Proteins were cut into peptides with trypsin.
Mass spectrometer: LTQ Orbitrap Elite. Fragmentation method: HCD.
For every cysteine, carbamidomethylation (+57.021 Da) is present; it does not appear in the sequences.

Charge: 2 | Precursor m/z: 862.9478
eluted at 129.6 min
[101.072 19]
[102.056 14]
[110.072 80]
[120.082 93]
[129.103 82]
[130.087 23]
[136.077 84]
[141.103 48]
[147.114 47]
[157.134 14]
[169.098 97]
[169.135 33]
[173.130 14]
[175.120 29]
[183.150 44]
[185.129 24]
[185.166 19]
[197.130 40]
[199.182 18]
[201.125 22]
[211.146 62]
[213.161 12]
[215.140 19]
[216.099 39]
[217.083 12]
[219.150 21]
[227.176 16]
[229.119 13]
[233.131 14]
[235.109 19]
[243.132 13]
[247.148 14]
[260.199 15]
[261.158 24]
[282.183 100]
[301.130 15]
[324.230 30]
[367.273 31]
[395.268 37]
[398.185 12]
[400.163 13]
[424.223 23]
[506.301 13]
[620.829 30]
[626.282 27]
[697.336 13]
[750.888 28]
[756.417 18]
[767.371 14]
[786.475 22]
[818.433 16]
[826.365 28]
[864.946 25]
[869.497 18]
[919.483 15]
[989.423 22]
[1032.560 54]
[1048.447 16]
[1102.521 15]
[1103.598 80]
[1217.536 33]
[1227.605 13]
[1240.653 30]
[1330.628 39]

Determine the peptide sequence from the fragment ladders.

A neutral mass of 1723.881 Da follows from the precursor at m/z 862.9478 with charge 2+.

For the y series, read from the C-terminus and start from water plus a proton (19.018):
y1 147.114: +128.096 = K
y2 261.158: +114.044 = N
y3 424.223: +163.065 = Y
y5 626.282: +202.059 = a gap that could be A + M, or D + S
y7 826.365: +200.083 = a gap that could be A + E
y8 989.423: +163.058 = Y
y9 1102.521: +113.098 = L/I
y10 1217.536: +115.015 = D
y11 1330.628: +113.092 = L/I
From the end of the y ladder to the whole peptide (MH+): 394.26 = an unread stretch

b ladder, read from the N-terminal end, beginning with a proton (1.007):
b2 169.098: +168.091 = a gap that could be A + P
b3 282.183: +113.085 = L/I
b4 395.268: +113.085 = L/I

That gives <gap 168.091>LLLDLY<gap 200.083><gap 202.059>YNK; these steps do not settle the rest. Any L could be I.

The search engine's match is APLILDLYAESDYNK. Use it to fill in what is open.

AP weighs 168.090, for the gap of 168.091.
AE weighs 200.080, for the gap of 200.083.
SD weighs 202.059, for the gap of 202.059.
The peptide's calculated mass is 1723.867 Da.

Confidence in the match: firm, 99%
Peak identities: immonium E 102.056 | y1-H2O 129.103 | y1-NH3 130.087 | immonium Y 136.077 | a2 141.103 | y1 147.114 | b2 169.098 | y2 261.158 | b3 282.183 | int. PLI 324.230 | a4 367.273 | b4 395.268 | y3 424.223 | y5 626.282 | y7 826.365 | y8 989.423 | y9 1102.521 | y10 1217.536 | y11 1330.628